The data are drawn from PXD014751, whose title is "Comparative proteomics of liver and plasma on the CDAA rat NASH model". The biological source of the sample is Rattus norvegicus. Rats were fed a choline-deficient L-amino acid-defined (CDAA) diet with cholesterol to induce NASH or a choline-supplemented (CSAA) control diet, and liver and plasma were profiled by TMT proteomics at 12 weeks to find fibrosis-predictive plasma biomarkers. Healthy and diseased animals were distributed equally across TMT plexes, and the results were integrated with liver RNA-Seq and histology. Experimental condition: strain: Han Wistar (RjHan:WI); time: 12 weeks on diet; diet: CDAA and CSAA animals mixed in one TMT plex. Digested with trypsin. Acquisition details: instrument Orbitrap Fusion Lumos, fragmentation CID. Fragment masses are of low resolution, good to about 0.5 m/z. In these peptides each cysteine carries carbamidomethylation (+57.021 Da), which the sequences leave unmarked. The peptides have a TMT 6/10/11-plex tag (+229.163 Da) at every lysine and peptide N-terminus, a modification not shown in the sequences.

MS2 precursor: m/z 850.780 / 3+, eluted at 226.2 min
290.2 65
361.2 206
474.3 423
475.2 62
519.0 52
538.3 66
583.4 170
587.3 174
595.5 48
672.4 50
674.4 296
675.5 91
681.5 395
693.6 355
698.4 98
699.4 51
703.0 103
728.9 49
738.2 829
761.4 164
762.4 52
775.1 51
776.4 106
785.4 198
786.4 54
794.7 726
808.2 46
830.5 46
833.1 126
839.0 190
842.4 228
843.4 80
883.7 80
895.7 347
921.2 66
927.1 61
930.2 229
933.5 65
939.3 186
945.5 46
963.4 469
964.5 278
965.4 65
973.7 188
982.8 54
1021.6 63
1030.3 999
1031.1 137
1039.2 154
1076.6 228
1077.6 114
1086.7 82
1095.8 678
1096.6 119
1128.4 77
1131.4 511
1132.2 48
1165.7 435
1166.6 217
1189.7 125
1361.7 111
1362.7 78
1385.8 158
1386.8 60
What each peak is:
y2 +DR 290.2
y3 +A 361.2
y4 +L 474.3
y5 +I 587.3
y6 +S 674.4
y7 +S 761.4
y9 +DS 963.4
y10 +L 1076.6
y11 +L 1189.7
y11^2 595.5
y13 +PV 1385.8
y13^2 693.6
y17^2 883.7
y18^2 +S 927.1
b4 698.4
b5 +S 785.4
b6 +G 842.4
b9 +PPE 1165.7
b9^2 583.4
b11 +PV 1361.7
b11^2 681.5
b12^2 +L 738.2
b13^2 +L 794.7
b15^2 +DS 895.7
b18^2 +SSI 1039.2
b19^2 +L 1095.8
b20^2 +A 1131.4
y8-H2O 830.5
y9-H2O 945.5
b11-H2O^2 672.4
b12-H2O^2 728.9
b16-H2O^2 930.2
b17-H2O^2 973.7
b18-H2O^2 1030.3
b19-H2O^2 1086.7
b16^2 or b7 939.3
y4+i 475.2
y6+i 675.5
b4+i 699.4
y7+i 762.4
b5+i 786.4
b6+i 843.4
y9+i 964.5
y10+i 1077.6
b9+i 1166.6
b11+i 1362.7
y13+i 1386.8
Proposed sequence: AYSFSGPPEPVLLDSSSILADR [firm]
Formula: C112[13C]4H181N26[15N]O37
Bonds covered: 13 of 21
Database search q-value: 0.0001
From protein: Protein transport protein SEC23 (Sec23a, F7F6X6)
Position in protein: 625-646
Taxon: Rattus norvegicus
Termini: one end was not made by the enzyme